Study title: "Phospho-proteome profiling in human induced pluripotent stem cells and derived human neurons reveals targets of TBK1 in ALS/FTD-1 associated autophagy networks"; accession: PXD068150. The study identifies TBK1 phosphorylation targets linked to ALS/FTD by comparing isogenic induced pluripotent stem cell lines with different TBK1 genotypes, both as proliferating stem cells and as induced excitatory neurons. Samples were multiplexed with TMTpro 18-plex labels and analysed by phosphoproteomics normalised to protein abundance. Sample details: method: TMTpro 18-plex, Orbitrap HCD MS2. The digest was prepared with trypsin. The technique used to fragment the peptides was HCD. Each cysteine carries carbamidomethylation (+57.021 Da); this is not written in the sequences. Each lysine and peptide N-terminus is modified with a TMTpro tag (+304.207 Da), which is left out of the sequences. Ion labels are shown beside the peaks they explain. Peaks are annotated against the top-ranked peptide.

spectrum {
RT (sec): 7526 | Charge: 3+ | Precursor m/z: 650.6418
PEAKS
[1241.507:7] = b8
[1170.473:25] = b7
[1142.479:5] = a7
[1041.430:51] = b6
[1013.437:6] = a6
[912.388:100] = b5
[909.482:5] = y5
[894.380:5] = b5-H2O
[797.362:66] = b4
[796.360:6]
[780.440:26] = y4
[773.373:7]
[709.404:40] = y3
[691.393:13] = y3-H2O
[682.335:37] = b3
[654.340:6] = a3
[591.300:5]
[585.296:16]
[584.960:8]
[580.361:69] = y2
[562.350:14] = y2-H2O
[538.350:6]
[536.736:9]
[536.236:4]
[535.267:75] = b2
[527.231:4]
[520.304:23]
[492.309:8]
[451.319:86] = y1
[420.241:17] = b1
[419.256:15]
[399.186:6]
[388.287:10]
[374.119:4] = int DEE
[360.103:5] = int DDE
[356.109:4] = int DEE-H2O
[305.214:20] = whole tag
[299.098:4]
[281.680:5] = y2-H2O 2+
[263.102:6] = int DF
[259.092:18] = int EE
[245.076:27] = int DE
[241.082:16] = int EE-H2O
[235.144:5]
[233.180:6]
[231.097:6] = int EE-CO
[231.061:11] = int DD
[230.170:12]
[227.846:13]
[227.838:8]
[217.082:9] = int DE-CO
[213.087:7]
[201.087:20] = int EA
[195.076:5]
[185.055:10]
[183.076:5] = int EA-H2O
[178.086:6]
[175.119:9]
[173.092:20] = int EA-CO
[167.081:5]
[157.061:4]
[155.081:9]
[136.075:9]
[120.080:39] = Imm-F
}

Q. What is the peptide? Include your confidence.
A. DDFDDEEAEEK [secure, 99%]

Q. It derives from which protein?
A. Nucleophosmin (NPM1, P06748), residues 179 to 189.